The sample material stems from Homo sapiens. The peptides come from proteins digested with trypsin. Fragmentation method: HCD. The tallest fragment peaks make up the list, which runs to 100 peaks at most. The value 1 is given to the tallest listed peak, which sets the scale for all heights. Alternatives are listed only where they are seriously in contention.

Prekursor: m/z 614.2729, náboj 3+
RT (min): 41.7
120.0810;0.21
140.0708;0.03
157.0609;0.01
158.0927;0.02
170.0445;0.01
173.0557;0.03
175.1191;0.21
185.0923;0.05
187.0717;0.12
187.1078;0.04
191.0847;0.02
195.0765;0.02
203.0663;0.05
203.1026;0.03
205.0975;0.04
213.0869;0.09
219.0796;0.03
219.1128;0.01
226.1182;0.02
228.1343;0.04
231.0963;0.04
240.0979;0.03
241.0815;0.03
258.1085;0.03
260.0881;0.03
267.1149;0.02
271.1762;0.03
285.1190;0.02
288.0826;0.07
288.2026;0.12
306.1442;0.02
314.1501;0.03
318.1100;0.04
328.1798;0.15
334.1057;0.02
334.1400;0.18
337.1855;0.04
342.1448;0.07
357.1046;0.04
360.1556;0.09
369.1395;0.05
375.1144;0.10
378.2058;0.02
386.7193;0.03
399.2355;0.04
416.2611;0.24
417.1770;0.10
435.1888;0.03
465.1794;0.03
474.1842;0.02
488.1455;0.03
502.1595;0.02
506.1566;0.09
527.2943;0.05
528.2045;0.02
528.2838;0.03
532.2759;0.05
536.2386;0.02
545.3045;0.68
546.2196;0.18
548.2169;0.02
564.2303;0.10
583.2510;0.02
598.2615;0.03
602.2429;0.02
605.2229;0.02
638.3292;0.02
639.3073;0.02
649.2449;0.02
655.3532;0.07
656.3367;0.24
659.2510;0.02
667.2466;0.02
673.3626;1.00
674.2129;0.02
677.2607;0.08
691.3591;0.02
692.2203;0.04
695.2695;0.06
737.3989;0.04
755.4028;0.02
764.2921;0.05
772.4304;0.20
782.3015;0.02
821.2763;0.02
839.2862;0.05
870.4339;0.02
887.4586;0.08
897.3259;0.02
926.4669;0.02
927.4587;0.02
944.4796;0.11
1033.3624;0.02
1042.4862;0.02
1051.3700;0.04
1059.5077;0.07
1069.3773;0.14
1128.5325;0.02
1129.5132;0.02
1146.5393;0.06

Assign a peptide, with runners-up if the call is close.
ETFGEMSDGDVQEQLR
Reliability: 99%

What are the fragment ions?
- Imm-F, 120.0810
- y1-NH3, 158.0927
- int(DG), 173.0557
- y1, 175.1191
- int(GE), 187.0717
- int(MS-CO), 191.0847
- int(SD), 203.0663
- a2, 203.1026
- int(FG), 205.0975
- b2-H2O, 213.0869
- int(MS), 219.0796
- int(VQ), 228.1343
- b2, 231.0963
- int(QE-H2O), 240.0979
- int(QE), 258.1085
- int(SDG), 260.0881
- y2-NH3, 271.1762
- int(DGD), 288.0826
- y2, 288.2026
- int(TFG), 306.1442
- int(GEM), 318.1100
- y5-H2O²⁺, 328.1798
- int(MSD), 334.1057
- int(FGE), 334.1400
- y5²⁺, 337.1855
- b3-H2O, 360.1556
- int(SDGD), 375.1144
- y6-NH3²⁺, 378.2058
- y6²⁺, 386.7193
- y3-NH3, 399.2355
- y3, 416.2611
- b4-H2O, 417.1770
- b4, 435.1888
- int(FGEM), 465.1794
- y4-H2O, 527.2943
- a5, 536.2386
- y4, 545.3045
- b5-H2O, 546.2196
- b5, 564.2303
- y5-H2O, 655.3532
- y5-NH3, 656.3367
- y5, 673.3626
- b6-H2O, 677.2607
- b6, 695.2695
- y6-NH3, 755.4028
- b7-H2O, 764.2921
- y6, 772.4304
- b7, 782.3015
- y7-NH3, 870.4339
- y7, 887.4586
- b8, 897.3259
- y8-H2O, 926.4669
- y8-NH3, 927.4587
- y8, 944.4796
- y9-NH3, 1042.4862
- b10-H2O, 1051.3700
- y9, 1059.5077
- b10, 1069.3773
- y10-H2O, 1128.5325
- y10-NH3, 1129.5132
- y10, 1146.5393

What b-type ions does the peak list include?
b2, b4, b5, b6, b7, b8 and b10.

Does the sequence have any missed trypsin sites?
None.

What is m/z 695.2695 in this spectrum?
Peak m/z 695.2695 -> b6: the first 6 residues (ETFGEM), charge 1+.